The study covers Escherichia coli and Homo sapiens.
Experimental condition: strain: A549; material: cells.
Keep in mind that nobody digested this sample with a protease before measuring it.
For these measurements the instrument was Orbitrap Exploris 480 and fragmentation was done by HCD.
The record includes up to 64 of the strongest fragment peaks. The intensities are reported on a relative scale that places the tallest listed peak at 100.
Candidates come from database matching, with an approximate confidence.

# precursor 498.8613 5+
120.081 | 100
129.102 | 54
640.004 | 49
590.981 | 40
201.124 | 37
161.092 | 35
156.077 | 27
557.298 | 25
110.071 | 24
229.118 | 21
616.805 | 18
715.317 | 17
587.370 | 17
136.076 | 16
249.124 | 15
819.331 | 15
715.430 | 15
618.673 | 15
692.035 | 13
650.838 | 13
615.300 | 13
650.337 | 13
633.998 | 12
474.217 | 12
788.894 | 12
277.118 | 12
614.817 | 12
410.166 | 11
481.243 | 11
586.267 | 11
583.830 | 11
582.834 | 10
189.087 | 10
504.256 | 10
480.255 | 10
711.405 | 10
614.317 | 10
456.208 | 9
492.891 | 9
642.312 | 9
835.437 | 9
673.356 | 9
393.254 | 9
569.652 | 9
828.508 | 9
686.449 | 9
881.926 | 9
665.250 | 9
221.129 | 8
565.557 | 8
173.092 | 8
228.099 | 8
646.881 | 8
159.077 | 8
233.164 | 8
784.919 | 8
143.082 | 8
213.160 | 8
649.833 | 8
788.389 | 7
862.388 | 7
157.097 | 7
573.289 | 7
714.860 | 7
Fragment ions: 110.071 -> imm(H), 120.081 -> imm(F), 129.102 -> internal-GV-28, 157.097 -> internal-GV, 159.077 -> internal-TG, 161.092 -> internal-ST-28, 189.087 -> internal-ST, 201.124 -> a2, 221.129 -> internal-FT-28, 229.118 -> b2, 249.124 -> internal-FT, 456.208 -> b5-18, 474.217 -> b5, 557.298 -> y16^3, 573.289 -> b6, 582.834 -> y12^2, 587.370 -> y6, 590.981 -> y17^3, 640.004 -> y18^3, 646.881 -> y13^2, 692.035 -> y20^3, 711.405 -> y14^2, 715.430 -> y7, 784.919 -> y15^2, 828.508 -> y8, 835.437 -> y16^2
Putative peptide: VESTGVFTTM(ox)EKAGAHLQGGAKRV
Match confidence: confident
Modified residues: oxidation on M10
Formula: C106H176N32O35S
Share of listed intensity explained: 57%
Backbone bonds with an ion: 13 of 23
Protein match: Glyceraldehyde-3-phosphate dehydrogenase (GAPDH, P04406)
Protein's organism: Homo sapiens
Order taken from the database: V1-E2, S3-T4, A13-H16, G19-V24